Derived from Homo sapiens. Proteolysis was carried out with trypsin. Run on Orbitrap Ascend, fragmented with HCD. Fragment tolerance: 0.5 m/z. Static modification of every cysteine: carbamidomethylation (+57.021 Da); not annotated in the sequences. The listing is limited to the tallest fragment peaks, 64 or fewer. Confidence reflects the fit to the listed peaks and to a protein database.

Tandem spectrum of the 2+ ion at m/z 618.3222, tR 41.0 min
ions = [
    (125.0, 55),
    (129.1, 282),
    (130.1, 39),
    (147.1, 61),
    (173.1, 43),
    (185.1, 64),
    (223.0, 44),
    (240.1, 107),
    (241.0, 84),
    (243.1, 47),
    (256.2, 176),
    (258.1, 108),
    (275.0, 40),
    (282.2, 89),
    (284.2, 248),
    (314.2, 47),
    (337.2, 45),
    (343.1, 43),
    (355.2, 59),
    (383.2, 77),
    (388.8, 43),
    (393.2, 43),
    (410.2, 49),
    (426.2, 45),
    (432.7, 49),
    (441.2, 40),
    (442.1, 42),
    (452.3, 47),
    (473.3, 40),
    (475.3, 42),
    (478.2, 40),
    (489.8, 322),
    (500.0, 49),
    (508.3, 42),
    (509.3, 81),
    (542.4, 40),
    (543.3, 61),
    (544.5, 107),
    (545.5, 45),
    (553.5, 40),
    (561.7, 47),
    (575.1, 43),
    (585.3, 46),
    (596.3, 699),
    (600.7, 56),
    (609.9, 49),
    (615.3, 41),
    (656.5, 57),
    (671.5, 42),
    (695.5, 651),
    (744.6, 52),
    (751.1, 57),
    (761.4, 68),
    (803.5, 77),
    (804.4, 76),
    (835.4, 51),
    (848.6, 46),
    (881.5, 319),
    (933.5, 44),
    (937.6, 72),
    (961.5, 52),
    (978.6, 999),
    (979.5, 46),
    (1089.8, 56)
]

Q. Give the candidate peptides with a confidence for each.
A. EQPWVSVQPR(+10.01) 0.99

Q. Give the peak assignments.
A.
- y1, 185.1
- b2-18, 240.1
- b2, 258.1
- y2, 282.2
- b3-18, 337.2
- b3, 355.2
- y3-17, 393.2
- y3, 410.2
- y7^2, 441.2
- y8^2, 489.8
- y4, 509.3
- y5, 596.3
- y6, 695.5
- y7, 881.5
- y8-17, 961.5
- y8, 978.6
- y8+i, 979.5

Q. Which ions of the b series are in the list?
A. b2 and b3.

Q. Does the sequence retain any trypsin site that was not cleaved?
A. No.

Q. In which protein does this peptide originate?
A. Cytoplasmic dynein 1 heavy chain 1 (DYNC1H1, Q14204), residues 1348 to 1357.